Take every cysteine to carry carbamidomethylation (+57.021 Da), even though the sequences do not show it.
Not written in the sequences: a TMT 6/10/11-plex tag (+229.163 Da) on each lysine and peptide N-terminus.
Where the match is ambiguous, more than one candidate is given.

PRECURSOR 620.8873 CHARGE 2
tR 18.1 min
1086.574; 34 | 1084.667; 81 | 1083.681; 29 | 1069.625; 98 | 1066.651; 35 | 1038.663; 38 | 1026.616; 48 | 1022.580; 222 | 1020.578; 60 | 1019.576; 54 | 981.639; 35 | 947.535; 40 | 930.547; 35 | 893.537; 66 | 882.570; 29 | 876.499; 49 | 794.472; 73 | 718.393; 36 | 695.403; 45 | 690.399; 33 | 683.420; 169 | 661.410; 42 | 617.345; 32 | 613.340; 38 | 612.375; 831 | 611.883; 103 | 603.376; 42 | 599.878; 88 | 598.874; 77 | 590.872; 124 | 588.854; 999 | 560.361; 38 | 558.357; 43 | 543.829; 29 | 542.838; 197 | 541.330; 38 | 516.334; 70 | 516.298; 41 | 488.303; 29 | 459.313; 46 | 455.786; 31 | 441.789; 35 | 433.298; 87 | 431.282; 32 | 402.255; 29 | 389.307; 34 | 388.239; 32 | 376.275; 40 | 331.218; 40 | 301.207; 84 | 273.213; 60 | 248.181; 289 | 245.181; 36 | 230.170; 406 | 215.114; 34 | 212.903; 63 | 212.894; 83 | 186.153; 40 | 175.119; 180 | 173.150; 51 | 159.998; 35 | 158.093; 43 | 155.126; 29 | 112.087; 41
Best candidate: TARPGVVVGR
Probability: 0.99
Competing matches: none in contention
Mods: only the fixed ones | Theoretical neutral mass: 1239.7614 Da | Intensity explained: 37% | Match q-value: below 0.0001 | Species: Synechococcus elongatus | Order taken from the database: P4-V7, V8-G9
Interpreted peaks:
- imm. R-NH3, 112.087
- y1-NH3, 158.093
- y1, 175.119
- y2-NH3, 215.114
- intact tag, 230.170
- b1, 331.218
- b2, 402.255
- b7++, 455.786
- b3-NH3, 541.330
- b3, 558.357
- precursor-H2O++, 611.883
- precursor-NH3++, 612.375
- y7, 683.420
- b5-NH3, 695.403
- b6-NH3, 794.472
- b7-NH3, 893.537
- a9, 1038.663
- b9, 1066.651

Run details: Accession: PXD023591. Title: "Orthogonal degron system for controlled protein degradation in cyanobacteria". The specimen is from Synechococcus elongatus PCC 7942 = FACHB-805. Proteolytic enzyme: trypsin.